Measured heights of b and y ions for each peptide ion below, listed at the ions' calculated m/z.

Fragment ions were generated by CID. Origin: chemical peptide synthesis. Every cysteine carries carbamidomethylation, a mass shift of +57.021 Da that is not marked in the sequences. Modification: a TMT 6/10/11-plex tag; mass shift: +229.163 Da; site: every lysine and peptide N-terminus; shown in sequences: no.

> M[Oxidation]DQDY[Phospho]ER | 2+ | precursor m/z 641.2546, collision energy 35
• (304.162 2) <y2>
• (331.613 6) <y4++>
• (377.206 10) <b1>
• (395.642 4) <y5++>
• (453.155 3) <y6++>
• (492.233 54) <b2>
• (547.191 100) <y3>
• (620.291 27) <b3>
• (662.218 5) <y4>
• (735.318 58) <b4>
• (790.277 8) <y5>
• (905.304 22) <y6>
• (978.348 7) <b5>
• (1107.390 26) <b6>

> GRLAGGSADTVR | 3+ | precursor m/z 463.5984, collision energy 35
• (175.119 12) <y1>
• (222.150 4) <b2++>
• (274.187 2) <y2>
• (278.692 1) <b3++>
• (342.721 4) <b5++>
• (371.232 1) <b6++>
• (375.235 33) <y3>
• (381.691 1) <y8++>
• (414.748 2) <b7++>
• (417.209 4) <y9++>
• (443.293 10) <b2>
• (450.267 15) <b8++>
• (473.751 1) <y10++>
• (490.262 6) <y4>
• (507.780 100) <b9++>
• (556.377 2) <b3>
• (558.304 27) <b10++>
• (561.299 4) <y5>
• (607.838 15) <b11++>
• (648.331 2) <y6>
• (705.353 1) <y7>
• (762.374 4) <y8>
• (833.411 1) <y9>

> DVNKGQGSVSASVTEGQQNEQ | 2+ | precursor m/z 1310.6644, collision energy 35
• (444.266 3) <b2>
• (518.221 2) <y4>
• (558.308 5) <b3>
• (646.279 1) <y5>
• (703.301 7) <y6>
• (715.904 4) <b10++>
• (751.422 6) <b11++>
• (794.938 10) <b12++>
• (832.343 4) <y7>
• (844.473 9) <b13++>
• (894.996 11) <b14++>
• (915.566 26) <b4>
• (933.391 17) <y8>
• (959.518 38) <b15++>
• (972.588 11) <b5>
• (988.028 8) <b16++>
• (1032.459 3) <y9>
• (1052.058 42) <b17++>
• (1100.646 37) <b6>
• (1116.087 32) <b18++>
• (1119.491 6) <y10>
• (1157.668 14) <b7>
• (1173.109 60) <b19++>
• (1190.528 3) <y11>
• (1237.630 100) <b20++>
• (1244.700 25) <b8>
• (1277.560 8) <y12>
• (1343.768 45) <b9>
• (1376.629 1) <y13>
• (1430.800 24) <b10>
• (1501.838 36) <b11>
• (1520.682 4) <y15>
• (1588.870 22) <b12>
• (1648.741 2) <y16>
• (1687.938 46) <b13>
• (1705.762 6) <y17>
• (1788.986 17) <b14>
• (1918.028 31) <b15>
• (1975.050 7) <b16>

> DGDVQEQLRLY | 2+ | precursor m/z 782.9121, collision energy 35
• (295.165 2) <y2>
• (345.197 18) <b1>
• (402.219 4) <b2>
• (451.266 6) <y3>
• (517.246 95) <b3>
• (564.350 5) <y4>
• (616.314 20) <b4>
• (635.833 76) <b9++>
• (692.409 53) <y5>
• (744.373 28) <b5>
• (821.452 8) <y6>
• (873.415 33) <b6>
• (949.510 10) <y7>
• (1001.474 21) <b7>
• (1048.579 100) <y8>
• (1114.558 11) <b8>
• (1163.605 4) <y9>
• (1220.627 31) <y10>

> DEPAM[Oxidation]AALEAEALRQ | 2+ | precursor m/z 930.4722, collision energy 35
• (345.197 83) <b1>
• (474.240 50) <b2>
• (487.299 50) <y4>
• (687.378 50) <y6>
• (816.421 17) <y7>
• (857.438 83) <b14++>
• (1173.566 17) <b9>
• (1373.646 33) <b11>
• (1386.705 33) <y13>
• (1515.747 100) <y14>

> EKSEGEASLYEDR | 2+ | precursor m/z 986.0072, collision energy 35
• (290.146 9) <y2>
• (359.213 6) <b1>
• (419.188 3) <y3>
• (559.808 11) <b6++>
• (582.252 10) <y4>
• (595.327 8) <b7++>
• (638.843 34) <b8++>
• (695.336 33) <y5>
• (716.471 24) <b2>
• (776.917 15) <b10++>
• (782.368 18) <y6>
• (803.503 16) <b3>
• (806.904 91) <y12++>
• (841.438 21) <b11++>
• (853.405 78) <y7>
• (898.951 72) <b12++>
• (932.545 67) <b4>
• (989.567 7) <b5>
• (1039.469 76) <y9>
• (1118.609 71) <b6>
• (1168.512 11) <y10>
• (1189.646 20) <b7>
• (1255.544 29) <y11>
• (1276.678 14) <b8>
• (1389.763 17) <b9>
• (1552.826 12) <b10>
• (1612.802 12) <y12>
• (1681.869 40) <b11>
• (1796.895 100) <b12>

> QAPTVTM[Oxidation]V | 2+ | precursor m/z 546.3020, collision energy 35
• (265.122 22) <y2>
• (358.229 5) <b1>
• (366.169 65) <y3>
• (429.266 30) <b2>
• (465.238 8) <y4>
• (627.366 11) <b4>
• (663.338 27) <y6>
• (726.435 100) <b5>
• (827.482 38) <b6>
• (974.518 3) <b7>

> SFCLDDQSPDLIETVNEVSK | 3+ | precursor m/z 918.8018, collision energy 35
• (376.276 56) <y1>
• (463.308 100) <y2>
• (464.271 22) <b2>
• (503.293 5) <y7++>
• (562.376 54) <y3>
• (567.814 2) <y8++>
• (624.301 5) <b3>
• (680.898 2) <y10++>
• (691.419 29) <y4>
• (737.385 12) <b4>
• (738.411 10) <y11++>
• (786.938 29) <y12++>
• (805.462 85) <y5>
• (830.454 15) <y13++>
• (852.412 17) <b5>
• (894.483 15) <y14++>
• (904.530 37) <y6>
• (951.997 5) <y15++>
• (967.439 32) <b6>
• (1005.578 20) <y7>
• (1095.498 37) <b7>
• (1134.620 29) <y8>
• (1146.067 2) <y18++>
• (1182.530 71) <b8>
• (1247.704 7) <y9>
• (1279.583 2) <b9>
• (1394.610 7) <b10>
• (1507.694 15) <b11>
• (1620.778 24) <b12>
• (1749.820 10) <b13>
• (1949.936 7) <b15>

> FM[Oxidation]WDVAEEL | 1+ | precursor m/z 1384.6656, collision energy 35
• (524.274 5) <b2>
• (710.353 7) <b3>
• (825.380 59) <b4>
• (861.399 2) <y7>
• (924.449 46) <b5>
• (995.486 41) <b6>
• (1008.434 2) <y8>
• (1124.528 68) <b7>
• (1253.571 100) <b8>

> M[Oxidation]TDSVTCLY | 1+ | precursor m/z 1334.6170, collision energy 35
• (478.253 2) <b2>
• (593.280 27) <b3>
• (680.312 11) <b4>
• (779.381 32) <b5>
• (880.428 20) <b6>
• (958.419 8) <y8>
• (1040.459 35) <b7>
• (1153.543 100) <b8>

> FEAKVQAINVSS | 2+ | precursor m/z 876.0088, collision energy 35
• (506.281 5) <b2>
• (577.318 1) <b3>
• (581.355 17) <b6++>
• (616.874 26) <b7++>
• (673.416 33) <b8++>
• (687.893 6) <y11++>
• (718.373 1) <y7>
• (730.437 100) <b9++>
• (779.971 82) <b10++>
• (823.488 29) <b11++>
• (934.576 4) <b4>
• (1033.645 4) <b5>
• (1161.703 4) <b6>
• (1232.740 3) <b7>
• (1245.736 3) <y10>
• (1345.824 4) <b8>